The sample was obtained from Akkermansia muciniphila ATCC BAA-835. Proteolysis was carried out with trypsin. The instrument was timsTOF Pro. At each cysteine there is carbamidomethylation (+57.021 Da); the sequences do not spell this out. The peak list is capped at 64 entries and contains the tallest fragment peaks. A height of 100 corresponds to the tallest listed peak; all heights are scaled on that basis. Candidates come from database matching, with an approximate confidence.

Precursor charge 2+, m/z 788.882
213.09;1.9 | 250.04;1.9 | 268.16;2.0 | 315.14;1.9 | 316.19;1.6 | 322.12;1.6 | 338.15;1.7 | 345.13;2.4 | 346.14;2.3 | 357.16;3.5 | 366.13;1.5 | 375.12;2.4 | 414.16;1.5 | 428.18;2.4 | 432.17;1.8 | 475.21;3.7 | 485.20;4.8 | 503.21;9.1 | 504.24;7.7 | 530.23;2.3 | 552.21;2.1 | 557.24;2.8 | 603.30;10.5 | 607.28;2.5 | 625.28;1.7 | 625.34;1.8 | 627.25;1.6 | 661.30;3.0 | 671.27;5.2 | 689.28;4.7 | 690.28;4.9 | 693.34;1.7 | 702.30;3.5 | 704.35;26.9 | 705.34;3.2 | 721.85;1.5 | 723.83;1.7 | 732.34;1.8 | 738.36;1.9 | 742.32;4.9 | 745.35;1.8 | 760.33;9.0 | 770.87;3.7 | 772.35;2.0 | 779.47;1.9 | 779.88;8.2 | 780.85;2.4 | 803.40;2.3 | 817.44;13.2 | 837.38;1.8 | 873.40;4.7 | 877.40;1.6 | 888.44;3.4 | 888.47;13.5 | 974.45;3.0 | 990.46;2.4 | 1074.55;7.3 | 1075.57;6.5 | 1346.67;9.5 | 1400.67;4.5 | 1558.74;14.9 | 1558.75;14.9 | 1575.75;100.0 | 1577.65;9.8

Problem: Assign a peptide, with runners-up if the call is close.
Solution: TEGGSAWAITVEEAR
Match probability: 99%

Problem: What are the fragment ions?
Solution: b5-H2O (414.16) | b5 (432.17) | b6-H2O (485.20) | b6 (503.21) | y4 (504.24) | y5 (603.30) | b7-H2O (671.27) | b7 (689.28) | y6 (704.35) | y14++ (738.36) | b8-H2O (742.32) | b8 (760.33) | p-H2O++ (779.88) | y7 (817.44) | b9 (873.40) | y8 (888.47) | b10 (974.45) | y9 (1074.55) | y13 (1346.67)

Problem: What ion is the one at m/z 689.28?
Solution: That's b7 at m/z 689.28, in other words the first 7 residues (TEGGSAW), charge 1+.

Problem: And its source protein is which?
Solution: DNA 3'-5' helicase (Amuc_1561, B2ULJ5), residues 293 to 307.